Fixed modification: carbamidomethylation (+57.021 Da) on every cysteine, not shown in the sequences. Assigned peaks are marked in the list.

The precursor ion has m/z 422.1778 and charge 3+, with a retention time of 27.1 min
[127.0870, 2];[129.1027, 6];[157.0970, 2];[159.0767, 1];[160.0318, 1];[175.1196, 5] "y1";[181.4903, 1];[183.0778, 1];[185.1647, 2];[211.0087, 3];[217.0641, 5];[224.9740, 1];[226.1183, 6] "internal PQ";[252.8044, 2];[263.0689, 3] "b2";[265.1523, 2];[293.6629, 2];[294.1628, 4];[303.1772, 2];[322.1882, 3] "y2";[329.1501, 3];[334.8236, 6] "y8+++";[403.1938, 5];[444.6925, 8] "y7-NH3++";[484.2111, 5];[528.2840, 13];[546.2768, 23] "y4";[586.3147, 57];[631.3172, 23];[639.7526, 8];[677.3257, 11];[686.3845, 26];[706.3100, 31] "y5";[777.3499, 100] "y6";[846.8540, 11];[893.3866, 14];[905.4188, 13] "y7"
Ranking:
1) M[Oxidation]DPQACSHFR: good
2) MDP[Oxidation]QACSHFR: speculative
Positional isomers that this scan does not fully resolve.
Modifications: oxidation on M1
Theoretical neutral mass: 1263.5125 Da
Precursor error: -0.7 ppm
Cleavages seen: 7 of 9
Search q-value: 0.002
Protein's organism: Homo sapiens
Cleavage: one end was not made by the enzyme

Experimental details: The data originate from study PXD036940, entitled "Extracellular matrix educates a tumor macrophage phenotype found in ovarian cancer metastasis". This one is from Homo sapiens. The sample: clinical group: ovarian cancer metastasis; extract: ECM enrichment, urea solubilization, trypsin digest. Proteins were proteolysed with trypsin. Spectra were acquired on Q Exactive.